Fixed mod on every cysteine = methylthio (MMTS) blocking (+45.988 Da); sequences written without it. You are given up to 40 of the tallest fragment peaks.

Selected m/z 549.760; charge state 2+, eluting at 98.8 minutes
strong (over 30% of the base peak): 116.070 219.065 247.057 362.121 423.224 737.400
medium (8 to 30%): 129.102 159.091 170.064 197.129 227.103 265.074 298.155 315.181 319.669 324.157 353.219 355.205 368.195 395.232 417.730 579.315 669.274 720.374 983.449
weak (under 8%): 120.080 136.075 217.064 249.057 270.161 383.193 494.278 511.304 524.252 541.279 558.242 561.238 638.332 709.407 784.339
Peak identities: 116.070 y1, 362.121 y3, 558.242 y5, 784.339 y7, 315.181 b2, 541.279 b4, 638.332 b5, 319.669 b5++, 737.400 b6, 417.730 b7++, 983.449 b8, 247.057 y2-H2O, 669.274 y6-H2O, 298.155 b2-NH3, 524.252 b4-NH3, 720.374 b6-NH3, 709.407 a6, 197.129 int. PV, 227.103 int. PE, 324.157 int. PEP, 423.224 int. PEPV, 159.091 immonium W
Proposed peptide: WKPEPVPCP (secure)
Mods: only the fixed ones; Share of listed intensity explained: 72%

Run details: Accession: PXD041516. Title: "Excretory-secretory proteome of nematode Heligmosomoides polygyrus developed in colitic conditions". Sample: Heligmosomoides polygyrus bakeri. Sample conditions: material: excretory-secretory products; time: L4 stage (6 days post infection). Enzymatic digestion was performed using trypsin. The mass spectrometer used for acquisition was LTQ Orbitrap Elite.